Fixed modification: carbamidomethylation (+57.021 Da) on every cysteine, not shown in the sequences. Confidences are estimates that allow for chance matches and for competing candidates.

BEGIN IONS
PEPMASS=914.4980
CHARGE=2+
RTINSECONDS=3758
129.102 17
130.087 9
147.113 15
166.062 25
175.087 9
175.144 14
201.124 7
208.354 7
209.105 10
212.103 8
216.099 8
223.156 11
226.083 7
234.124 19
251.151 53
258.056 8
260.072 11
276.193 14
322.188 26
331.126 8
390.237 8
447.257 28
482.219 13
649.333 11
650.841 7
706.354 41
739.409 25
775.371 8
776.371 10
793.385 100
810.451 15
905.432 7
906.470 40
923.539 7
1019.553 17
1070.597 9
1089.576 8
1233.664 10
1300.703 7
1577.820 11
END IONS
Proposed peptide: IHACLYFIAPTGHSLK
Assignment confidence: 99%
Mods: only the fixed ones; Chemical formula: C85H130N22O21S; Mass error: +17.1 ppm; Bond coverage: 9 of 15; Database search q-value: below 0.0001; Observed mass: 1826.981 Da; Order not fixed by the main ion series: I1-H2, P10-L15
What each peak is: 147.113 -> y1; 739.409 -> y7; 810.451 -> y8; 923.539 -> y9; 1070.597 -> y10; 1233.664 -> y11; 1577.820 -> y14; 251.151 -> b2; 322.188 -> b3; 482.219 -> b4; 905.432 -> b7; 129.102 -> y1-18; 130.087 -> y1-17; 223.156 -> a2

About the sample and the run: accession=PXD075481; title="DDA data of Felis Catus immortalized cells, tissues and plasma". The specimen is from Felis catus. Resource study building a PeptideAtlas of the domestic cat proteome from immortalized feline cell lines, several tissues and serum using DDA proteomics. Tissues come from a single healthy cat, acquired as technical replicate runs; the aim is identification coverage, not comparison between groups. Conditions of this sample: material: brain tissue; health: healthy. Cleavage enzyme: trypsin. Mass spectrometer: Q Exactive HF. Fragmentation method: HCD.